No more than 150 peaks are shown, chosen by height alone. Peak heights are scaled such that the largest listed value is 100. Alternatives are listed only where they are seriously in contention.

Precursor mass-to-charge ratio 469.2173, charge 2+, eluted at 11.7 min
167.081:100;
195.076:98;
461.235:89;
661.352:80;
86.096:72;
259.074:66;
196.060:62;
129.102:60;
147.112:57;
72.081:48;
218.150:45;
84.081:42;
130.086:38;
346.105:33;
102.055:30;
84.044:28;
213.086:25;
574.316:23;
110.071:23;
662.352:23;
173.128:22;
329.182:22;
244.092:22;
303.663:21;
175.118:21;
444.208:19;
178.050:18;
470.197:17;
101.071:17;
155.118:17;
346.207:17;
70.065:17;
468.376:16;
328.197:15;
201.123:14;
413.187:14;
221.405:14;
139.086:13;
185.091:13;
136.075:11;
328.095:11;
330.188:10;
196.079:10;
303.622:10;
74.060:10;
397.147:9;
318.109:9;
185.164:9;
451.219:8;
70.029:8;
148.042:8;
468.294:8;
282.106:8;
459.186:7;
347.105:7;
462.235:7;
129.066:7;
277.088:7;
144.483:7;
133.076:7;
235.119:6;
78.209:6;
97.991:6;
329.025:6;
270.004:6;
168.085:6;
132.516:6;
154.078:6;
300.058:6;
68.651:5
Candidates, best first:
* EM[Oxidation]SIDQAK | confident
Chemical formula: C37H64N10O16S; Calculated monoisotopic mass: 936.4222 Da; Explained intensity: 54%; Backbone bonds with an ion: 6 of 7; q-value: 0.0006; Organism: Homo sapiens; Neutral mass: 936.420 Da
Peak identities:
84.04,immonium E-H2O
84.08,immonium K-NH3
86.10,immonium L/I
101.07,immonium Q
102.06,a1
129.10,y1-H2O
130.09,y1-NH3
147.11,y1
201.12,y2-NH3
213.09,b2-CH4SO
218.15,y2
244.09,internal DQ
259.07,b2-H2O
277.09,b2
328.20,y3-H2O
329.18,y3-NH3
330.19,y3-NH3 M+1
346.11,b3-H2O
346.21,y3
347.11,b3-H2O M+1
444.21,y4-NH3
459.19,b4-H2O
461.24,y4
462.24,y4 M+1
574.32,y5
661.35,y6
662.35,y6 M+1

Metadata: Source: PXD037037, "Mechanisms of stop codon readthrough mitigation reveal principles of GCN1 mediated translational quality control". Organisms in this study: Caenorhabditis elegans and Homo sapiens. Protease used: trypsin. Acquisition details: instrument Q Exactive HF, fragmentation HCD.